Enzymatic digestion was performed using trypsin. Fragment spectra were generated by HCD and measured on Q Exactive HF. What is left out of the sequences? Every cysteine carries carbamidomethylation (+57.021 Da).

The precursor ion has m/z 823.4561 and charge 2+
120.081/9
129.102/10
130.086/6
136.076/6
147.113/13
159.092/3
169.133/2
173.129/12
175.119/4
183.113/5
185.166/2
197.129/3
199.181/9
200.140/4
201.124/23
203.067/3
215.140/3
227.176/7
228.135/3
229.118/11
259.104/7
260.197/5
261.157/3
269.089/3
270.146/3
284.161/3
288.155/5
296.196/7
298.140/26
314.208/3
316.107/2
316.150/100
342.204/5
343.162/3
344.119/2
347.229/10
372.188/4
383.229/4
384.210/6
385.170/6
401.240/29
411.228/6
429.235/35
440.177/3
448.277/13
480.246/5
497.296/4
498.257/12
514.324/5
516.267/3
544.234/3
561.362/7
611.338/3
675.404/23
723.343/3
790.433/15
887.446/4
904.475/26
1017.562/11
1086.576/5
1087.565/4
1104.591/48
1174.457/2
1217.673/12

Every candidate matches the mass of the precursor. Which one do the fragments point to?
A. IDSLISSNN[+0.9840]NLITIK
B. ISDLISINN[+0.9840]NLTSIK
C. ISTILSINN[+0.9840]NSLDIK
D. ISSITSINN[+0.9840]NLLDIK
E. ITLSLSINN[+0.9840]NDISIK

Candidate B, ISDLISINN[+0.9840]NLTSIK.

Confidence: good
Interpreted peaks:
129.102 → y1-18
130.086 → y1-17
147.113 → y1
173.129 → a2
183.113 → b2-18
197.129 → internal LT-18
199.181 → internal LI-28
200.140 → internal IN-28
201.124 → b2
203.067 → internal SD
215.140 → internal LT
227.176 → internal LI
228.135 → internal IN
229.118 → internal DL
260.197 → y2
288.155 → a3
296.196 → internal LIS-18
298.140 → b3-18
314.208 → internal LIS
316.150 → b3
342.204 → internal DLI
343.162 → internal INN[+0.9840]
344.119 → internal NN[+0.9840]N
347.229 → y3
401.240 → a4
411.228 → b4-18
429.235 → b4
448.277 → y4
561.362 → y5
611.338 → b6-18
675.404 → y6
790.433 → y7
887.446 → y8-17
904.475 → y8
1017.562 → y9
1086.576 → y10-18
1087.565 → y10-17
1104.591 → y10
1217.673 → y11